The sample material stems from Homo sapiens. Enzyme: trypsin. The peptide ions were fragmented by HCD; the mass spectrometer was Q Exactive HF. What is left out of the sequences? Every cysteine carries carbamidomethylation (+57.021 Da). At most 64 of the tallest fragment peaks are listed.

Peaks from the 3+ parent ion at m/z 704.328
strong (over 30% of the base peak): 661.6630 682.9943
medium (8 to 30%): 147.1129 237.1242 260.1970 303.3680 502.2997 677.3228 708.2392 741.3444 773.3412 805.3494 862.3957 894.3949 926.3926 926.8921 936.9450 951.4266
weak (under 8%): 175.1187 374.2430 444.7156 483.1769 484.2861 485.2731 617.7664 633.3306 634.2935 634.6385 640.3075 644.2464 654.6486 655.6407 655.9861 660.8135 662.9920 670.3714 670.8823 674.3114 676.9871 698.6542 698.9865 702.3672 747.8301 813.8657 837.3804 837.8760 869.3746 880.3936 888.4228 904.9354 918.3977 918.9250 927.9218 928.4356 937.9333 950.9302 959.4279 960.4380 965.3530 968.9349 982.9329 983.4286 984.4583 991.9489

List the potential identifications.
CREM(ox)DEQIRLM(ox)DQNLK
Certainty: 99%

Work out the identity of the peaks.
y1 147.1129; y2 260.1970; y3 374.2430; y4 502.2997; y11^2 702.3672; b5 708.2392; b7 965.3530; b7^2 483.1769; b9^2 617.7664; b10^2 674.3114; b11^2 747.8301; b12^2 805.3494; b13^2 869.3746; b14^2 926.3926; b15^2 982.9329; y4-H2O 484.2861; y4-NH3 485.2731; y11-CH4SO^2 670.3714; b5-CH4SO 644.2464; parent-CH4SO^3 682.9943; parent-NH3^3 698.6542; parent-NH3^3+i 698.9865; b14^2+i 926.8921; b15^2+i 983.4286

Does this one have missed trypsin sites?
missed=2; after R2 and R9.

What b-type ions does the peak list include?
b5, b7, b9, b10, b11, b12, b13, b14 and b15.